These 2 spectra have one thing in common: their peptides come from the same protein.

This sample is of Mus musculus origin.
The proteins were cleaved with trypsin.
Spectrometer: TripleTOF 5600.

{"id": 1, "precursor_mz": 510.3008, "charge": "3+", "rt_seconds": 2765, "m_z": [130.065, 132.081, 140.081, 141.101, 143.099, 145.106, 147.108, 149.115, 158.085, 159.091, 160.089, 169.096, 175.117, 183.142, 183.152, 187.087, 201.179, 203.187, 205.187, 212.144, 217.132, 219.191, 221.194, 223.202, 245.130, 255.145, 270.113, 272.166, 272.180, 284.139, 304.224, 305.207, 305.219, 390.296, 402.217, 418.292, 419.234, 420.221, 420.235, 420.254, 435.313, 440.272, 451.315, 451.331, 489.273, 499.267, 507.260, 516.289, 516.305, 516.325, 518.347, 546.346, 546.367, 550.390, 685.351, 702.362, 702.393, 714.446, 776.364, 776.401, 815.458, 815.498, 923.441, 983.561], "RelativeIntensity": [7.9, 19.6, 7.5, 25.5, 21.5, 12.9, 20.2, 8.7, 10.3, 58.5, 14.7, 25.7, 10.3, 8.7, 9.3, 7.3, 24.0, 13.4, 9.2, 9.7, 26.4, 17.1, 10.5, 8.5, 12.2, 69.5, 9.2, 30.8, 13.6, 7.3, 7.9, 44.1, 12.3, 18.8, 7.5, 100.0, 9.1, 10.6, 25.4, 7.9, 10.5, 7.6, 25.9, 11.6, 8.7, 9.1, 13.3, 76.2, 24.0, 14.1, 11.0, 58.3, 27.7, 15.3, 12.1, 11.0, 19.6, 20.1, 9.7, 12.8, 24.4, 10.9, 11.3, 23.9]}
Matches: {"[iTRAQ8plex]-LQPALWPFPR": 0.99}
Marked peaks:
- 418.292: b1
- 516.289: y4
- 255.145: y2-NH3
- 159.091: immonium W
- 546.346: b2
- 305.207: intact tag
- 272.166: y2
- 169.096: int PA
- 141.101: int PA-CO
- 815.458: y6
- 983.561: y8
- 714.446: b4
- 390.296: a1
- 685.351: y5-NH3
- 702.362: y5
- 518.347: a2
- 175.117: y1
- 499.267: y4-NH3
- 419.234: y3
- 402.217: y3-NH3

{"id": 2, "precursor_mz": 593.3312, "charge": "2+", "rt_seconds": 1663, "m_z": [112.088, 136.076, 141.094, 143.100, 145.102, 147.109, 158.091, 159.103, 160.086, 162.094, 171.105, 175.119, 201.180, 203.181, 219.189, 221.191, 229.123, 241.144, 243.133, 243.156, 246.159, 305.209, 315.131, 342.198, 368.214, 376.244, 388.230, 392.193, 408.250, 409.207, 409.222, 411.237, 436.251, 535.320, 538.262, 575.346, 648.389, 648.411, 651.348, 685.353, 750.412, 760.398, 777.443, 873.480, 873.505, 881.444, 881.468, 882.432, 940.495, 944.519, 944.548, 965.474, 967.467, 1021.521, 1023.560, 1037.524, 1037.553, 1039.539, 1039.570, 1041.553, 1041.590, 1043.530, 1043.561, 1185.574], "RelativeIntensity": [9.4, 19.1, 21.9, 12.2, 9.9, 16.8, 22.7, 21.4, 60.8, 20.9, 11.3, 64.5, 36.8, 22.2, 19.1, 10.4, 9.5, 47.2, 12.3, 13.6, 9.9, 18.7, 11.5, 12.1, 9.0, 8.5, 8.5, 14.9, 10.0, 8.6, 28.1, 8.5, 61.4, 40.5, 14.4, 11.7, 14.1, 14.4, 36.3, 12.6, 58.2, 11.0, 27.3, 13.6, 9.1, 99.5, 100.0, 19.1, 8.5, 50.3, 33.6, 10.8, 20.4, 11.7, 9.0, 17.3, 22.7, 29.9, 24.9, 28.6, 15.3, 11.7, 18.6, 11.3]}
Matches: {"[iTRAQ8plex]-MVLEYAR": 0.99}
Marked peaks:
- 175.119: y1
- 436.251: b1
- 750.412: y6
- 535.320: b2
- 651.348: y5
- 409.222: y3
- 777.443: b4
- 158.091: y1-NH3
- 136.076: immonium Y
- 392.193: y3-NH3
- 538.262: y4
- 648.411: b3
- 408.250: a1
- 246.159: y2
- 112.088: immonium R-NH3
- 940.495: b5

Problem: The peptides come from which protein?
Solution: Beta-hexosaminidase subunit beta (Hexb, P20060).

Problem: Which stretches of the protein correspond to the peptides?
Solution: LQPALWPFPR (31-40), MVLEYAR (252-258).

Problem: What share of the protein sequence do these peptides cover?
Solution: The covered part amounts to 17 of 536 residues (3%).